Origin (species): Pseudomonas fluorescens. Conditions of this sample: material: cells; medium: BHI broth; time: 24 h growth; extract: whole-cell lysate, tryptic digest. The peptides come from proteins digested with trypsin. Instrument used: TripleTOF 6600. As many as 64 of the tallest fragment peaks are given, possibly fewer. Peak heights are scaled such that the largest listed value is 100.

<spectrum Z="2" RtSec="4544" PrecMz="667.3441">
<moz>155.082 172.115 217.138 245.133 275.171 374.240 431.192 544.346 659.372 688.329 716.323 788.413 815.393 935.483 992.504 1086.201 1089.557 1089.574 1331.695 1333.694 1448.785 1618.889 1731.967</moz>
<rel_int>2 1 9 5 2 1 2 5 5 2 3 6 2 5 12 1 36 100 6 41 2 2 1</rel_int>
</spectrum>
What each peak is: 217.138 a2, 245.133 b2, 275.171 y3, 374.240 y4, 431.192 internal PGFE, 544.346 y6, 659.372 y7, 788.413 y8, 935.483 y9, 992.504 y10, 1089.557 y11
Leading candidate: MIPGFEDGLVGAK
Est. probability: 99%
Modifications: none; Chemical formula: C60H96N14O18S; Calculated monoisotopic mass: 1332.6748 Da; Precursor error: -0.8 ppm; Organism: Pseudomonas fluorescens; Observed mass: 1332.674 Da; Residues whose order the peaks leave open: M1-I2, G8-L9, G11-K13